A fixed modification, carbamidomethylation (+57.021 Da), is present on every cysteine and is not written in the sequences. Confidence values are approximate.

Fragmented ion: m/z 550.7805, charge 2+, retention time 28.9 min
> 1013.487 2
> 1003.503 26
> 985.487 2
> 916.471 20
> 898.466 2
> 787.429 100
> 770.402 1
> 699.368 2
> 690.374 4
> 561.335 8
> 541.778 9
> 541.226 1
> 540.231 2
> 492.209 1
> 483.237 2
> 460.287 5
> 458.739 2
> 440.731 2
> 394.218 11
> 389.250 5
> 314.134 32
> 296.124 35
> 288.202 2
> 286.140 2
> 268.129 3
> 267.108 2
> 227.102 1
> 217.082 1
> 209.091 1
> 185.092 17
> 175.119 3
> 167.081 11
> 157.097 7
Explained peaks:
y1: 175.119
y2: 288.202
y3: 389.250
y4: 460.287
y5: 561.335
y6: 690.374
y7: 787.429
y7^2: 394.218
y8: 916.471
y8^2: 458.739
y9: 1003.503
b2: 185.092
b3: 314.134
b5: 540.231
y7-NH3: 770.402
y8-H2O: 898.466
y9-H2O: 985.487
b2-H2O: 167.081
b3-H2O: 296.124
a2: 157.097
a3: 286.140
prec-H2O^2: 541.778
int EP-H2O: 209.091
int SE: 217.082
int EP: 227.102
Possible sequences:
* PSEPETATLR - 0.99
Modifications: none
Precursor error: -4.1 ppm
Intensity explained: 95%
Order not fixed by the main ion series: none

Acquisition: The sample under study is from Homo sapiens. Fragmentation was carried out by HCD.